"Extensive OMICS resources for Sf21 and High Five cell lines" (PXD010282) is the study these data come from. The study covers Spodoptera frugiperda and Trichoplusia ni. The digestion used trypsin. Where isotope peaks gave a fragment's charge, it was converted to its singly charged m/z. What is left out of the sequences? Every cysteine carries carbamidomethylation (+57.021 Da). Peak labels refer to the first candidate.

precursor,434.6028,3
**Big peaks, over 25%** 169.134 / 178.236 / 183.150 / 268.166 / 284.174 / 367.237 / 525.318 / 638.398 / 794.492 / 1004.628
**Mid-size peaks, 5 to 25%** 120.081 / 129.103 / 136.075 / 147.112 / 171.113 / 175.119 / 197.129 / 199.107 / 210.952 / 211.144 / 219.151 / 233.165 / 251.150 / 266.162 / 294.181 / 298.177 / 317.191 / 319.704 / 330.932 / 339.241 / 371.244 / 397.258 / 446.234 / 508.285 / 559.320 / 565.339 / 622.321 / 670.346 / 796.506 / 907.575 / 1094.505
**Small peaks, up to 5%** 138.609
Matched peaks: y1-H2O 129.10; y1 147.11; PV-CO internal 169.13; a2 171.11; PL-CO internal 183.15; PV internal 197.13; b2 199.11; PL internal 211.14; LH internal 251.15; y2-H2O 266.16; PLG internal 268.17; y2 284.17; PVP internal 294.18; b3 298.18; y5++ 319.70; VPLG internal 367.24; y3 397.26; y4-NH3 508.29; y4 525.32; b6 565.34; y5 638.40; y7 794.49; y8 907.58; y9 1004.63
Peptide matches:
  TPVPLGVIQLHK [0.99]
Formula: C61H104N16O15 | Calculated monoisotopic mass: 1300.7867 Da | Mass error: -0.1 ppm | Bond coverage: 10 of 11 | Protein: FAST kinase domain-containing protein 4 (LOC113493386, A0A7E5VFX6) | Residues: 498-509